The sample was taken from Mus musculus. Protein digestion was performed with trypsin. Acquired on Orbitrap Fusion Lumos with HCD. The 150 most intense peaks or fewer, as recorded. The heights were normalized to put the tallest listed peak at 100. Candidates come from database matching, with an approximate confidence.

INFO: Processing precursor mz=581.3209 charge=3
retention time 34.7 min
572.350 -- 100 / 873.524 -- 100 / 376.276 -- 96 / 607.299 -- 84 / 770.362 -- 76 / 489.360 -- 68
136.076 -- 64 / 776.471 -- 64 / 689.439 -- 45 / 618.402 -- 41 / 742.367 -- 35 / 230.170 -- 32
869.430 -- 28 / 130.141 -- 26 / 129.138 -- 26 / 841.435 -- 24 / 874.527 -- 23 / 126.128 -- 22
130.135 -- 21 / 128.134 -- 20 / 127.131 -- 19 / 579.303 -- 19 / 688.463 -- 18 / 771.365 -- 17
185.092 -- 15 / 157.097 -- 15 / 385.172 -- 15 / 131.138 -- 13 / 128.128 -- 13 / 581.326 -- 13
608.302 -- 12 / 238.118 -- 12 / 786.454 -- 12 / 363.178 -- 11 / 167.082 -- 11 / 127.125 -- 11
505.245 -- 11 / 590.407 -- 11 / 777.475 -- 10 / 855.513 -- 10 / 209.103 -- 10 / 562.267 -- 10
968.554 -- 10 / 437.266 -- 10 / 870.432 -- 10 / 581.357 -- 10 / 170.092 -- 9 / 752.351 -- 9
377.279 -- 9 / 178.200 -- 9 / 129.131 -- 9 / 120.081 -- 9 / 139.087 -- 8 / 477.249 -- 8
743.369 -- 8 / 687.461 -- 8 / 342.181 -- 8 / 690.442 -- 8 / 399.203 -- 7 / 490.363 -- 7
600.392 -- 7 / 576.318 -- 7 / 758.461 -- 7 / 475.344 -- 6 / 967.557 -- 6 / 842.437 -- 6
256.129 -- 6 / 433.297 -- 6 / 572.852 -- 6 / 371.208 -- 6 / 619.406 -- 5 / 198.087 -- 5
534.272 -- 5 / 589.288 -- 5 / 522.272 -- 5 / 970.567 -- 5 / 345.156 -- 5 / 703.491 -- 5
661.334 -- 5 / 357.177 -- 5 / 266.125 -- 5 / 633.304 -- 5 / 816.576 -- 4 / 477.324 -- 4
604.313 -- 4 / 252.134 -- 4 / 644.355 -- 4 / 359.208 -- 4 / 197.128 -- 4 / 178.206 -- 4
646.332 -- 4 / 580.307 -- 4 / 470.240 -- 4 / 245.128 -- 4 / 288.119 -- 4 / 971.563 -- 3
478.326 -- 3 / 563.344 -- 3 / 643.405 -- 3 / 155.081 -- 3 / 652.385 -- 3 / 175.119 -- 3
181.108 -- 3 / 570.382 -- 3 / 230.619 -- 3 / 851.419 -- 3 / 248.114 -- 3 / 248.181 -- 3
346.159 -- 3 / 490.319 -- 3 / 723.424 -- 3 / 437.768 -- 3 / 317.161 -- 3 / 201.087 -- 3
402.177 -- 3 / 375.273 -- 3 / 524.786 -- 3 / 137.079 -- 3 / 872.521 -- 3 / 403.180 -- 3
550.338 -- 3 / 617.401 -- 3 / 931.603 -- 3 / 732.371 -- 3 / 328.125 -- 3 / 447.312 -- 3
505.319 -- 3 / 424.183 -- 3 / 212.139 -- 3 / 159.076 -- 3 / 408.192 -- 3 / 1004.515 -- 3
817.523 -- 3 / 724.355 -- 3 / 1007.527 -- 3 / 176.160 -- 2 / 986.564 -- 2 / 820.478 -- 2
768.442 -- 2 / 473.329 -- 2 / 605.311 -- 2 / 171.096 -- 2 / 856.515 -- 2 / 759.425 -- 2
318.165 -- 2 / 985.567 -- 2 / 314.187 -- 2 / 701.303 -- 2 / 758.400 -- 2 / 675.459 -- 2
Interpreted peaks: 376.276 y1 +K[TMT6plex], 489.360 y2 +L, 618.402 y3 +E, 689.439 y4 +A, 776.471 y5 +S, 873.524 y6 +P, 437.266 y6++, 209.103 b2 +HA, 266.125 b3 +G, 363.178 b4 +P, 230.619 b5++ +P, 607.299 b6 +F, 770.362 b7 +Y, 869.430 b8 +V, 600.392 y3-H2O, 758.461 y5-H2O, 855.513 y6-H2O, 248.114 b3-H2O, 589.288 b6-H2O, 752.351 b7-H2O, 851.419 b8-H2O, 181.108 a2, 579.303 a6, 742.367 a7, 841.435 a8, 155.081 internal GP, 157.097 internal PS-CO, 159.076 internal SA, 167.082 internal PS-H2O, 185.092 internal PS, 197.128 internal VP, 201.087 internal AE, 238.118 internal PSA-H2O, 245.128 internal PF, 252.134 internal GPP, 256.129 internal PSA, 288.119 internal SAE, 342.181 internal PPF, 385.172 internal PSAE, 399.203 internal GPPF, 408.192 internal PFY, 505.245 internal PPFY, 604.313 internal PPFYV, 120.081 Imm-F, 136.076 Imm-Y, 230.170 whole tag, 126.128 tag reporter, 127.125 tag reporter, 127.131 tag reporter, 128.128 tag reporter, 128.134 tag reporter, 129.131 tag reporter, 129.138 tag reporter, 130.135 tag reporter, 130.141 tag reporter, 131.138 tag reporter, 137.079 Imm-Y isotope, 377.279 y1 isotope, 437.768 y6++ isotope, 490.363 y2 isotope, 580.307 a6 isotope, 605.311 internal PPFYV isotope, 608.302 b6 isotope, 619.406 y3 isotope, 690.442 y4 isotope, 743.369 a7 isotope, 771.365 b7 isotope, 777.475 y5 isotope, 842.437 a8 isotope, 856.515 y6-H2O isotope, 870.432 b8 isotope, 874.527 y6 isotope
Possible identities:
1) HAGPPFYVPSAELK[TMT6plex] (firm)
Modifications: a TMT 6/10/11-plex tag on K14; Elemental formula: C80[13C]4H125N18[15N]O21; Theoretical neutral mass: 1740.9402 Da; Error: +0.4 ppm; Share of listed intensity explained: 74%; Bond coverage: 12 of 13; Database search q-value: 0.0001; Source protein: Thiopurine S-methyltransferase (Tpmt, O55060); Taxon: Mus musculus; Observed mass: 1740.941 Da